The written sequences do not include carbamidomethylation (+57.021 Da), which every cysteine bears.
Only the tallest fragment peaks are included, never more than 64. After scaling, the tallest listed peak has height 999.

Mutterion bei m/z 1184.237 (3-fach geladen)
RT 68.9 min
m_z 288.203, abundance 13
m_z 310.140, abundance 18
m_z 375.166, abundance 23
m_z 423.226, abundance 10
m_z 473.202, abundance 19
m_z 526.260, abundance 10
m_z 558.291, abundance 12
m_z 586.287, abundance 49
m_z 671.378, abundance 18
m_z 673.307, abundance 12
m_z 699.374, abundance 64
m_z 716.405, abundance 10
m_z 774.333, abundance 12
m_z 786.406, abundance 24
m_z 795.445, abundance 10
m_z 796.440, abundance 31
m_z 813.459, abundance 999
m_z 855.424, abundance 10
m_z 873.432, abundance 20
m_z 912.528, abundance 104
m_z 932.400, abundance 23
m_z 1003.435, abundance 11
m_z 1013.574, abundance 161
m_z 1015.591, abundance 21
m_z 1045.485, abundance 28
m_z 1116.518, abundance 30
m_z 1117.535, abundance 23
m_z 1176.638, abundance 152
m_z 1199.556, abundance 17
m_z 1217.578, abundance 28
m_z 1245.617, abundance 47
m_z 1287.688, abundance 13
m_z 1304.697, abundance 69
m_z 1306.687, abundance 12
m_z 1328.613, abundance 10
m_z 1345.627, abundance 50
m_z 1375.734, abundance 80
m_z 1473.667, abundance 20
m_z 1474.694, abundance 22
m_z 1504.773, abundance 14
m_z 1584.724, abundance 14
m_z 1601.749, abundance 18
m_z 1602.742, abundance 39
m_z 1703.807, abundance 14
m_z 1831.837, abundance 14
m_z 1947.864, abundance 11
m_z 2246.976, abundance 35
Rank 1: LPPDYLSSGDATQQQTEDTQAQYTVPSNNILR
Probability: 99%
Modified residues: none
Matched intensity: 85%
Cleavages seen: 19 of 31
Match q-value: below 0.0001
Protein: COP9 signalosome complex subunit 6 (SMACR_07365, A0A8S8ZQD8)
Location: 318-349
Observed mass: 3549.689 Da
Fragment assignments:
* 813.459 = y7+
* 1013.574 = y9+
* 1176.638 = y10+
* 912.528 = y8+
* 1375.734 = y12+
* 1304.697 = y11+
* 699.374 = b6+
* 1345.627 = b13+
* 586.287 = b5+
* 1116.518 = b11+
* 1045.485 = b10+
* 1217.578 = b12+
* 786.406 = b7+
* 1474.694 = y27-NH3++
* 873.432 = b8+
* 473.202 = int. PPDY
* 1601.749 = b15+
* 671.378 = a6+
* 310.140 = int. PPD
* 1199.556 = b12-H2O+
* 1831.837 = b17+
* 1584.724 = b15-NH3+
* 288.203 = y2+
* 558.291 = a5+
* 795.445 = y7-H2O+
* 526.260 = int. PSNNI
* 1328.613 = b13-NH3+
* 716.405 = y6+
* 855.424 = b8-H2O+
* 423.226 = b4+

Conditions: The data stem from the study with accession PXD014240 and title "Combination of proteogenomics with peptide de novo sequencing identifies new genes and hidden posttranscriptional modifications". organism=Sordaria macrospora. Experimental condition: strain: R19027 (wild type); genotype: wild type; genome: PRJNA391581; material: mycelium; time: 7 days; medium: BMM liquid medium; method: trypsin digestion, pH 8. The peptides result from digestion with trypsin.